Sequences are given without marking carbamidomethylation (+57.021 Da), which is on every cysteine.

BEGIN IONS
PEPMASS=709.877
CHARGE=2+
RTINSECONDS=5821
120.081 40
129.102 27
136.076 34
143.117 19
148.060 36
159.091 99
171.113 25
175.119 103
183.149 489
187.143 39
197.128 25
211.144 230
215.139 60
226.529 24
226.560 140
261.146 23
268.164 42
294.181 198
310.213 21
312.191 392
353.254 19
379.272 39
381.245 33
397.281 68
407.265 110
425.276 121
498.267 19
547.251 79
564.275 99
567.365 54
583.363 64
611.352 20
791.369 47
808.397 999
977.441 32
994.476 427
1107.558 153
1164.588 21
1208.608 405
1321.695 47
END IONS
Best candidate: PITLWPFPYER (firm)
PTMs: none; Chemical formula: C71H99N15O16; Matched intensity: 89%; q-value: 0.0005; Organism: Fervidobacterium pennivorans; Precursor neutral mass: 1417.739 Da; Stretches of unproven order: P6-F7, P8-E10
Fragment assignments: 808.397 [y6]; 183.149 [a2]; 994.476 [y7]; 1208.608 [y9]; 312.191 [b3]; 211.144 [b2]; 294.181 [b3-H2O]; 1107.558 [y8]; 425.276 [b4]; 407.265 [b4-H2O]; 175.119 [y1]; 564.275 [y4]; 159.091 [immonium W]; 547.251 [y4-NH3]; 397.281 [a4]; 583.363 [a5]; 215.139 [int. IT]; 1321.695 [y10]; 791.369 [y6-NH3]; 120.081 [immonium F]; 187.143 [int. IT-CO]; 136.076 [immonium Y]; 977.441 [y7-NH3]; 197.128 [int. IT-H2O]; 611.352 [b5]; 498.267 [int. TLWP]

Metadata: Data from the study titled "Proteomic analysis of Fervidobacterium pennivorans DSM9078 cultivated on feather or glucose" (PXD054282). Organism: Fervidobacterium pennivorans DSM 9078. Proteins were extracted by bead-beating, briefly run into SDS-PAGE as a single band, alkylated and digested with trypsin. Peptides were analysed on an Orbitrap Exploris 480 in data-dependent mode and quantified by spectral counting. Recorded for this sample: strain: DSM 9078; genome: CP003260. Proteins were proteolysed with trypsin. Instrument of acquisition: Orbitrap Exploris 480.